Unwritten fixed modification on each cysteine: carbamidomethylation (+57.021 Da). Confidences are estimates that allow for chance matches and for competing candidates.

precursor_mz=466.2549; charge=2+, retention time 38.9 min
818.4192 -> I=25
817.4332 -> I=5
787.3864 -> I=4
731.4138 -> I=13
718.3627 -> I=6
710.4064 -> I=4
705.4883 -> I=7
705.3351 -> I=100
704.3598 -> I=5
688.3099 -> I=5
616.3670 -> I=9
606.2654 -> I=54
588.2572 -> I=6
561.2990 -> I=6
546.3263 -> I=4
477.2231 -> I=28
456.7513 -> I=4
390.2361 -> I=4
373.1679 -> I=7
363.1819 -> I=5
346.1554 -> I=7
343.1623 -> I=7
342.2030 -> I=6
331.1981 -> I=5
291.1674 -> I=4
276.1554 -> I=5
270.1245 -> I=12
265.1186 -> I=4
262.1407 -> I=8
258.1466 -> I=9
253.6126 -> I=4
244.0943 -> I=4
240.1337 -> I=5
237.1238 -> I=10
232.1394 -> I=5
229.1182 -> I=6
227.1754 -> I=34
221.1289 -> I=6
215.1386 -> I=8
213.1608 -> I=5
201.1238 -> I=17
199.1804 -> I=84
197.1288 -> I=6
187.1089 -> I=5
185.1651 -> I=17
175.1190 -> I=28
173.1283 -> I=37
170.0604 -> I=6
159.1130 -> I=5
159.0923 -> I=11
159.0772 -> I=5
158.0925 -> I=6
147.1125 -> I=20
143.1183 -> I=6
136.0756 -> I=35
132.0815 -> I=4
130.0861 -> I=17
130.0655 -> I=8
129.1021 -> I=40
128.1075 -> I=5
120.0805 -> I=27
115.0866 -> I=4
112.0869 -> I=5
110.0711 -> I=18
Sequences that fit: {"LLVENMGR": "95%"}
Modifications: none; Formula: C39H70N12O12S; Precursor error: -0.5 ppm; Share of listed intensity explained: 52%; Order not fixed by the main ion series: none
Matched peaks: 175.1190 y(1), 232.1394 y(2), 363.1819 y(3), 477.2231 y(4), 606.2654 y(5), 705.3351 y(6), 818.4192 y(7), 227.1754 b(2), 158.0925 y(1)-NH3, 346.1554 y(3)-NH3, 588.2572 y(5)-H2O, 688.3099 y(6)-NH3, 199.1804 a(2), 185.1651 int LV-CO, 201.1238 int VE-CO, 213.1608 int LV, 229.1182 int VE, 244.0943 int EN, 342.2030 int LVE, 343.1623 int VEN, 112.0869 imm(R-NH3)

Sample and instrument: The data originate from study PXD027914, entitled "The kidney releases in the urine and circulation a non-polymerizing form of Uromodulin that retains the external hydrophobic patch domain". Species sampled: Homo sapiens. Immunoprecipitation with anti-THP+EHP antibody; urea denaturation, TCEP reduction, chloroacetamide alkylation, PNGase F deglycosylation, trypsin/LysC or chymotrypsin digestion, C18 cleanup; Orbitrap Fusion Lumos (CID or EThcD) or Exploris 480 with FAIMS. Sample details: material: urine; method: Orbitrap Exploris 480, FAIMS 3 compensation voltages, 180 min gradient. Proteins were subjected to digestion with trypsin. Fragmentation = HCD.